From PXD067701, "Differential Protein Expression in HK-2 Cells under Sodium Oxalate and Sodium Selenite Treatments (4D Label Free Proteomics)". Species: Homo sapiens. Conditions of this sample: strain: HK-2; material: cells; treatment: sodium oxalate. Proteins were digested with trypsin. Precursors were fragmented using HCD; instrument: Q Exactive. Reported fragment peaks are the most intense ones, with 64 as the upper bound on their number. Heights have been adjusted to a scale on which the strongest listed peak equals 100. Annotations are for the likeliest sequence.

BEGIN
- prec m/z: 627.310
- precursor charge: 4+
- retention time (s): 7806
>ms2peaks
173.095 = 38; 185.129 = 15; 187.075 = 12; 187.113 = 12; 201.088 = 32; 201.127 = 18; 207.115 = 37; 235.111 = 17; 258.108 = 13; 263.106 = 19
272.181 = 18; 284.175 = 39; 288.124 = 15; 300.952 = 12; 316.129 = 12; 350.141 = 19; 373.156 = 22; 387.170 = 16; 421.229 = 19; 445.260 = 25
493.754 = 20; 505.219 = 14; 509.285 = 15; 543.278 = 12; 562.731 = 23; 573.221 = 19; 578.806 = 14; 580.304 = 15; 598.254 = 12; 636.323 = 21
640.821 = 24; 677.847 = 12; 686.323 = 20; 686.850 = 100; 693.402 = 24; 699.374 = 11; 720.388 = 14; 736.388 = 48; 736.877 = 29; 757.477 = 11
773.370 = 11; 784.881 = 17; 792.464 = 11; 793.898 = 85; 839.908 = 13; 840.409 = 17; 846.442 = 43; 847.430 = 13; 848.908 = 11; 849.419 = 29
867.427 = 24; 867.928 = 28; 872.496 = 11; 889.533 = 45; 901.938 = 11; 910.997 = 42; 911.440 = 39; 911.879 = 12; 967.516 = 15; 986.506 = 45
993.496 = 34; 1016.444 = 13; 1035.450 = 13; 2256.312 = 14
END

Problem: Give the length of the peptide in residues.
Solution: Length: 21 residues.

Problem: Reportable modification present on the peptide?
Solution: Nope.

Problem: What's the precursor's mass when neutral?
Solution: The value is 2505.211 Da, the product of (m/z − 1.00728) and 4.

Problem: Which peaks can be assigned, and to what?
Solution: 284.175 -> y2 | 421.229 -> y3 | 720.388 -> y5 | 986.506 -> y7 | 493.754 -> y7++ | 543.278 -> y8++ | 578.806 -> y9++ | 636.323 -> y10++ | 686.850 -> y11++ | 736.388 -> y12++ | 793.898 -> y13++ | 867.427 -> y14++ | 201.088 -> b2 | 258.108 -> b3 | 573.221 -> b5 | 686.323 -> b6 | 1035.450 -> b9 | 677.847 -> y11-H2O++ | 784.881 -> y13-H2O++ | 901.938 -> y15-H2O++ | 173.095 -> a2 | 207.115 -> int. SF-CO | 235.111 -> int. SF | 263.106 -> int. FD | 316.129 -> int. EW | 373.156 -> int. GEW | 867.928 -> y14++ isotope

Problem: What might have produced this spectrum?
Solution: AEGEWLSFDVTDAVHEWLHHK
Est. probability: 99%

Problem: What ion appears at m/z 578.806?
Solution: The ion y9++ gives the peak at m/z 578.806; it corresponds to the last 9 residues (AVHEWLHHK), charge 2+.

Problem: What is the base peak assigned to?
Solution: The peak at m/z 686.850 is y11++: the last 11 residues (TDAVHEWLHHK), charge 2+.

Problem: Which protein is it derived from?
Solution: Transforming growth factor beta-2 proprotein (TGFB2, P61812), residues 194 to 214.